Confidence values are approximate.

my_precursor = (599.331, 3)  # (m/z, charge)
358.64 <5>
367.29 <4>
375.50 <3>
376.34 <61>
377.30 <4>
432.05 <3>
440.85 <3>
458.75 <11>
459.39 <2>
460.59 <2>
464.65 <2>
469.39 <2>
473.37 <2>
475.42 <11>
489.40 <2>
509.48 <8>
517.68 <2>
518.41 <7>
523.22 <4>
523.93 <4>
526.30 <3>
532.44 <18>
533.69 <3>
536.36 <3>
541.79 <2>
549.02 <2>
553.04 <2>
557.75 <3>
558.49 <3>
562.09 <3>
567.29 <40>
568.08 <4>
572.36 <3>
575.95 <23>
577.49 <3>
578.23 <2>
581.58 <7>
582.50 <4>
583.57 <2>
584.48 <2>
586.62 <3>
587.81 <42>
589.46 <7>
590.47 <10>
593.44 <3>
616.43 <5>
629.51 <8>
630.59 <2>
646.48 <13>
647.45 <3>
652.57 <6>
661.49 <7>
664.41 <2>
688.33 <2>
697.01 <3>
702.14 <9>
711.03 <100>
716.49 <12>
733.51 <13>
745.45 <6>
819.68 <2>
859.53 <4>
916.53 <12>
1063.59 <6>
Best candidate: (+229.16)-C(+57.02)LLENGFSGNVK(+229.16)
Certainty: 99%
Next best: -
PTMs: a TMT 6/10/11-plex tag on the N-terminus, carbamidomethylation on C1 and a TMT 6/10/11-plex tag on K12; Molecular formula: C73[13C]8H132N18[15N]2O23S; Calculated monoisotopic mass: 1794.9704 Da; Backbone bonds with an ion: 9 of 11; Species: Homo sapiens; Order not fixed by the main ion series: C1-L3
Marked peaks:
376.34: y1 +K(+229.16)
475.42: y2 +V
589.46: y3 +N
646.48: y4 +G
733.51: y5 +S
440.85: y6^2 +F
469.39: y7^2 +G
526.30: y8^2 +N
616.43: b3 +(+229.16)-C(+57.02)LL
745.45: b4 +E
859.53: b5 +N
916.53: b6 +G
458.75: b6^2
1063.59: b7 +F
532.44: b7^2
575.95: b8^2 +S
711.03: b11^2 +GNV
716.49: y5-NH3
702.14: b11-H2O^2
377.30: y1 M+1

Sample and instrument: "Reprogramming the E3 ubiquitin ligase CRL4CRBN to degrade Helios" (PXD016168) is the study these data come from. The sample was sourced from Homo sapiens. Proteolysis: trypsin. Fragmentation by CID; spectra measured on Orbitrap Fusion Lumos. Fragment tolerance: 0.5 m/z.